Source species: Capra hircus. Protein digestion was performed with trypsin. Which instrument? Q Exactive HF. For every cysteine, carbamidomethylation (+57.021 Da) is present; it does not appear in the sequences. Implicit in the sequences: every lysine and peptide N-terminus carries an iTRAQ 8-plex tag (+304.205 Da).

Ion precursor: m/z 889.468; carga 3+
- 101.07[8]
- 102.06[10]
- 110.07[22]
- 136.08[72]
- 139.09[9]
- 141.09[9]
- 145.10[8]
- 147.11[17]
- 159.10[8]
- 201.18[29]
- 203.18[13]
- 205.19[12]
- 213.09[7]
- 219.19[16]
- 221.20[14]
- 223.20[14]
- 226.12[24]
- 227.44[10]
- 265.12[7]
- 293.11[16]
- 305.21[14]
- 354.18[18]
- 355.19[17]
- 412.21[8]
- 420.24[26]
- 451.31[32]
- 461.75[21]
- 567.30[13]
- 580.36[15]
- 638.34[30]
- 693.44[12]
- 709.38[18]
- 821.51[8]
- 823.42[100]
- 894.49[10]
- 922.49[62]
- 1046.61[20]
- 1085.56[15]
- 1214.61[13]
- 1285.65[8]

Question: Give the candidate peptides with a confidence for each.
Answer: DFAANVYEAFSTPQQLEK
Estimated probability: 99%
Competing matches: none in contention

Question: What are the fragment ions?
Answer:
immonium Q: 101.07
immonium E: 102.06
immonium Y: 136.08
int. PQ: 226.12
int. YE-CO: 265.12
int. YE: 293.11
whole tag: 305.21
b1: 420.24
y1: 451.31
b2: 567.30
y2: 580.36
b3: 638.34
y3: 693.44
b4: 709.38
y4: 821.51
b5: 823.42
a6: 894.49
b6: 922.49
y6: 1046.61
b7: 1085.56
b8: 1214.61
b9: 1285.65

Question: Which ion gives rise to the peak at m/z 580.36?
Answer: mz=580.36; ion=y2; description=the last 2 residues (EK), charge 1+

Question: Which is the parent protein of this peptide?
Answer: Peroxisomal biogenesis factor 3 (PEX3, A0A452G751), residues 356 to 373.

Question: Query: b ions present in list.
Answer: b1, b2, b3, b4, b5, b6, b7, b8 and b9.